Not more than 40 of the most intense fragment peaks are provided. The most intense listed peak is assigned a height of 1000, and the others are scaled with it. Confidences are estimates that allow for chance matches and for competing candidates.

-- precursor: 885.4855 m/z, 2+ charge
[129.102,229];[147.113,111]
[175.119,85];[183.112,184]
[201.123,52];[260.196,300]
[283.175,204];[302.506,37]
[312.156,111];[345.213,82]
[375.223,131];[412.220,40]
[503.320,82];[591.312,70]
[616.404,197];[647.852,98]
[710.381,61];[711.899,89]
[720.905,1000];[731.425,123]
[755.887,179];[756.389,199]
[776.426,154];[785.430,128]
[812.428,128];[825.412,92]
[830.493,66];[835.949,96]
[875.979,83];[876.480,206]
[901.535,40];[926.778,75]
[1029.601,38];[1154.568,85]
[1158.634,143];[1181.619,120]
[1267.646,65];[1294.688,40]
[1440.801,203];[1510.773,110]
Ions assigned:
y(1)-H2O+	129.102
y(1)+	147.113
b(2)-H2O+	183.112
b(2)+	201.123
y(2)+	260.196
int. PGK	283.175
b(3)-H2O+	312.156
y(3)+	375.223
int. EPGK	412.220
y(4)+	503.320
y(5)+	616.404
y(13)-H2O++	711.899
y(13)++	720.905
y(6)+	731.425
b(14)++	755.887
b(14)++ isotope	756.389
y(14)-H2O++	776.426
y(14)++	785.430
b(15)++	812.428
y(7)+	830.493
y(15)++	835.949
precursor-H2O++	876.480
y(8)+	901.535
y(9)+	1029.601
b(11)+	1154.568
y(10)+	1158.634
b(12)+	1267.646
y(13)+	1440.801
b(14)+	1510.773
Peptide call: VTEPGKEQAVDLKDIK
Certainty: 0.99
Mods: none
Monoisotopic mass: 1768.9571 Da
Cleavages seen: 13 of 15
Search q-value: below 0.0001
Protein match: T-complex protein 1 subunit delta (100118805, A0A7M7G3I7)
Position in protein: 184-199
Species: Nasonia vitripennis
Measured neutral mass: 1768.956 Da
Order taken from the database: P4-K6

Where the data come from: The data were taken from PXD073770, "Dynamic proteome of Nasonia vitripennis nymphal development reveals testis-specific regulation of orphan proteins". The analysed material came from Nasonia vitripennis. The digestion used trypsin. Mass spectrometer: Q Exactive HF.